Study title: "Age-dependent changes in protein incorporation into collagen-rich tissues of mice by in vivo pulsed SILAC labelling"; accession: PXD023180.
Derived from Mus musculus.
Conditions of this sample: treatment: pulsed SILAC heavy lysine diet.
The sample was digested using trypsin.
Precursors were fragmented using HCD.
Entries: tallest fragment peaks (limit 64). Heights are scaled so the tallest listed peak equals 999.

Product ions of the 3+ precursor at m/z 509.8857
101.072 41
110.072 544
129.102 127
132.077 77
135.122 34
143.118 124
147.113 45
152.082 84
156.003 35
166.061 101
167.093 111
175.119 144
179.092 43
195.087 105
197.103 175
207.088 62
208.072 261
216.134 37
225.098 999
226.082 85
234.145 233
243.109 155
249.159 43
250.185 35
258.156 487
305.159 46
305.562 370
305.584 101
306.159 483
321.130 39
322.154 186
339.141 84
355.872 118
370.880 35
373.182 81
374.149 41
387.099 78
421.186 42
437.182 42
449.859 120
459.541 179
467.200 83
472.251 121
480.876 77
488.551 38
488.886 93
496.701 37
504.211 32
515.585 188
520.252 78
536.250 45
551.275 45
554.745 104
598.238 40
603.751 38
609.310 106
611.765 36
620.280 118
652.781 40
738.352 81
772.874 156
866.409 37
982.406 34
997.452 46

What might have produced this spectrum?
SHNQMQEHVDM[Oxidation]R [near certain]

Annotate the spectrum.
y1 = 175.119 | y2 = 322.154 | y3 = 437.182 | y4 = 536.250 | y11³⁺ = 480.876 | b2 = 225.098 | b3 = 339.141 | b4 = 467.200 | b5 = 598.238 | b8²⁺ = 496.701 | b10²⁺ = 603.751 | y2-CH4SO = 258.156 | y3-CH4SO = 373.182 | y4-CH4SO = 472.251 | y5-CH4SO = 609.310 | y6-CH4SO = 738.352 | y7-CH4SO = 866.409 | y8-CH4SO = 997.452 | b2-H2O = 207.088 | b3-H2O = 321.130 | a2 = 197.103 | precursor-CH4SO³⁺ = 488.551 | precursor-NH3³⁺ = 504.211 | int. NQM = 374.149 | imm Q = 101.072 | imm H = 110.072